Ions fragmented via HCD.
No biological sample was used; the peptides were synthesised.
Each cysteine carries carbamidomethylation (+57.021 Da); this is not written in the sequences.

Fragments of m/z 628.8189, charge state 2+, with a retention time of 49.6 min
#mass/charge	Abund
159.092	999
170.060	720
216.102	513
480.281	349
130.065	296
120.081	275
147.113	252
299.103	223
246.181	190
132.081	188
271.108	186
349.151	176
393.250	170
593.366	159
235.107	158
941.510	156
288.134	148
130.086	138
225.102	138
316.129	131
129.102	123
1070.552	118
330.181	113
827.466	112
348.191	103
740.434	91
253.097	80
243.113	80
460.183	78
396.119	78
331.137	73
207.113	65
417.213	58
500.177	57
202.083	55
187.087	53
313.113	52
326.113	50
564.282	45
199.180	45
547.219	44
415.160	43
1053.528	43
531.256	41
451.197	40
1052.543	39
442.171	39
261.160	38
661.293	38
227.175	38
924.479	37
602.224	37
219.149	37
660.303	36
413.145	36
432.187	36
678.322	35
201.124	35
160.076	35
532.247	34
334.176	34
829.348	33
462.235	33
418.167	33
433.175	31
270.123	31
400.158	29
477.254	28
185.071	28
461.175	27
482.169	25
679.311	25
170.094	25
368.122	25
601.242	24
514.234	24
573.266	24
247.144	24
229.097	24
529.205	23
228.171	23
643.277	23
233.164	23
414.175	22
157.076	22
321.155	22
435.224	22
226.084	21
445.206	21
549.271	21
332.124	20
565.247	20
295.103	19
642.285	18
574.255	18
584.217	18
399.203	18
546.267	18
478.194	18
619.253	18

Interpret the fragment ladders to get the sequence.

From precursor m/z 628.8189 and charge 2+, the neutral mass comes to 1255.623 Da.

y series | from C-terminus | start H2O + H+ (19.018):
y1 147.113: +128.095 = K
y2 246.181: +99.068 = V
y3 393.250: +147.069 = F
y4 480.281: +87.031 = S
y5 593.366: +113.085 = L/I
y6 740.434: +147.068 = F
y7 827.466: +87.032 = S
y8 941.510: +114.044 = N
y9 1070.552: +129.042 = E
Final y -> MH+: 186.08 = W

Calculated mass 1255.624 Da; matched peptide WENSFLSFVK. The steps do not tell L from I, so the letters chosen there are not shown by the ladders.

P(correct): 99%
Fragment assignments: 120.081 -> F immonium, 129.102 -> y1-H2O, 130.086 -> y1-NH3, 147.113 -> y1, 159.092 -> W immonium, 228.171 -> y2-H2O, 246.181 -> y2, 288.134 -> a2, 316.129 -> b2, 330.181 -> int(SFL-H2O), 334.176 -> int(SFV), 348.191 -> int(SFL), 349.151 -> int(NSF), 393.250 -> y3, 413.145 -> b3-NH3, 435.224 -> int(SFLS), 462.235 -> int(NSFL), 478.194 -> int(ENSF), 480.281 -> y4, 500.177 -> b4-NH3, 593.366 -> y5, 740.434 -> y6, 827.466 -> y7, 924.479 -> y8-NH3, 941.510 -> y8, 1052.543 -> y9-H2O, 1053.528 -> y9-NH3, 1070.552 -> y9